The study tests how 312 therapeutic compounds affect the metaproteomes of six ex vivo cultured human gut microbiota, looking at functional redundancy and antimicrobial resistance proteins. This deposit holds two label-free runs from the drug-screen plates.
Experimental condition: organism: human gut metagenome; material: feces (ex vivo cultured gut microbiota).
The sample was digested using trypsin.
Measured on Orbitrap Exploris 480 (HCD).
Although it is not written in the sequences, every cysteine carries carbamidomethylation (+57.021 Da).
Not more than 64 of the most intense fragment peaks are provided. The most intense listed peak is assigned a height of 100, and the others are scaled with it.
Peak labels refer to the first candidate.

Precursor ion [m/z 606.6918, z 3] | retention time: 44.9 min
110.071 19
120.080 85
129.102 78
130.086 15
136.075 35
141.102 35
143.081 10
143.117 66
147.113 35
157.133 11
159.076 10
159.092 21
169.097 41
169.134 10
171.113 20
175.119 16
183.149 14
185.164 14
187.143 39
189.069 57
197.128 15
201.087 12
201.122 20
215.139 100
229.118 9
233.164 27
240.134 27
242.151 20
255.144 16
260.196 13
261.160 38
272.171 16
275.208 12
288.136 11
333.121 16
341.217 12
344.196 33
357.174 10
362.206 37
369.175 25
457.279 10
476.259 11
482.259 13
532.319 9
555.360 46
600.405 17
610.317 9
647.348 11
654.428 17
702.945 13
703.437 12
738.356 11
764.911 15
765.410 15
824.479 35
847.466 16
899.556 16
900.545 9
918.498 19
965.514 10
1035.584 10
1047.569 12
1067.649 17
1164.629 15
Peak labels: 175.119: y1 +R | 272.171: y2 +P | 555.360: y5 +GIL | 654.428: y6 +V | 824.479: y15++ | 171.113: b2 +GI | 1035.584: b10 | 1164.629: b11 +E | 255.144: y2-NH3 | 143.117: a2
Best match: GINEIRPLAAEVGILPR
Confidence in the match: highly likely
Competing matches: none found
Elemental formula: C81H140N24O23
Theoretical neutral mass: 1817.0523 Da
Mass error: +0.7 ppm
Share of listed intensity explained: 18%
Cleavages seen: 6 of 16
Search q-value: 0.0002
Order not shown by the fragments: G1-I2, N3-A10, G13-L15
Probable second peptide in the scan: MGVPAAELQASIDAWKK [z=3] - 147.113: y1 | 189.069: b2 | 275.208: y2 | 288.136: b3 | 532.319: y4 | 647.348: y5 | 847.466: y7 | 918.498: y8